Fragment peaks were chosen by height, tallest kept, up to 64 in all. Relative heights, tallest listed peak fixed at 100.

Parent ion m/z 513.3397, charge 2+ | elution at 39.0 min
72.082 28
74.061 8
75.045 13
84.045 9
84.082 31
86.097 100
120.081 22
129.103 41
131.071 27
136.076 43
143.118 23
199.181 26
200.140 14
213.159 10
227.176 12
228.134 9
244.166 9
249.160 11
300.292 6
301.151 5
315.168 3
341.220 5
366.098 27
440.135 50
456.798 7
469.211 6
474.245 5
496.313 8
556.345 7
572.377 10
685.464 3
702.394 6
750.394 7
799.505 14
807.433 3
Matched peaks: 244.166: y2+; 572.377: y5+; 685.464: y6+; 799.505: y7+; 456.798: y8++; 227.176: b2+; 341.220: b3+; 129.103: y1-H2O+; 199.181: a2+; 315.168: int(NIS); 84.082: K-NH3 immonium; 86.097: L/I immonium
Likeliest peptide: ILNISKLPK
Probability: 99%
PTMs: none | Calculated monoisotopic mass: 1024.6645 Da | From protein: GTP cyclohydrolase 1 (PF3D7_1224000, Q8I5H7) | Position in protein: 213-221 | Species: Plasmodium falciparum | Neutral mass: 1024.665 Da

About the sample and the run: Sampled organism(s): Plasmodium falciparum 3D7. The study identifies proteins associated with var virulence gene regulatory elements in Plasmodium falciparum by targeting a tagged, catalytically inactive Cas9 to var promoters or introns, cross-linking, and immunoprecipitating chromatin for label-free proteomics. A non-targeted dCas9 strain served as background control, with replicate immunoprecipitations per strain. Conditions of this sample: strain: 3D7. The digesting enzyme was trypsin. Precursors were fragmented using HCD; instrument: Q Exactive HF-X.